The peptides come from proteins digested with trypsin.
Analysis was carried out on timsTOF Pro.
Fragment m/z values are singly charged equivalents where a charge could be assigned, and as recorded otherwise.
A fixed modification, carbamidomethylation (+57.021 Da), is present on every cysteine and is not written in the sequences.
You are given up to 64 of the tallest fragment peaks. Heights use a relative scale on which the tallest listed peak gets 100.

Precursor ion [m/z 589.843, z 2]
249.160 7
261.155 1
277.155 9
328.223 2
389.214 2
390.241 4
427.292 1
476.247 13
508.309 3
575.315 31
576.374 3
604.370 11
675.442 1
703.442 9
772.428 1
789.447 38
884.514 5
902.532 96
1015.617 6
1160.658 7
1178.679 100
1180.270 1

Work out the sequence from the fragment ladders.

Since the precursor at m/z 589.843 has charge 2+, its neutral mass is 1177.671 Da.

y series, read from the C-terminus, beginning at water plus a proton (19.018):
y ion 261.155: +242.137 = a gap that may be E + L/I, or K + N (this step gives no order)
y ion 389.214: +128.059 = Q
y ion 476.247: +87.033 = S
y ion 575.315: +99.068 = V
y ion 789.447: +214.132 = a gap that may be L/I + T (this step gives no order)
y ion 902.532: +113.085 = L/I
y ion 1015.617: +113.085 = L/I
Delta (MH+ - last y): 163.06 = Y

b series | from N-terminus | start H+ (1.007):
b2 277.155: +276.148 = a gap that may be L/I + Y (this step gives no order)
b3 390.241: +113.086 = L/I
b ion 604.370: +214.129 = a gap that may be L/I + T (this step gives no order)
b ion 703.442: +99.072 = V

What the steps support is YLL[gap 214.129]VSQ[gap 242.137]; they leave the rest open. Each L may be isoleucine.

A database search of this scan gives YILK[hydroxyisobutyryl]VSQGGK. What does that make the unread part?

K[hydroxyisobutyryl] accounts for the 214.129 gap (calc. 214.132).
GGK accounts for the 242.137 gap (calc. 242.138).
Its calculated mass is 1177.671 Da, and the precursor gives 1177.671.

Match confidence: probable, 90%
Fragment annotation: 261.16 y3, 389.21 y4, 476.25 y5, 575.32 y6, 789.45 y7, 902.53 y8, 1015.62 y9, 508.31 y9^2, 277.16 b2, 390.24 b3, 604.37 b4, 703.44 b5, 772.43 y7-NH3, 884.51 y8-H2O, 249.16 a2, 576.37 a4, 675.44 a5, 1178.68 prec, 328.22 LK[hydroxyisobutyryl] internal, 427.29 LK[hydroxyisobutyryl]V internal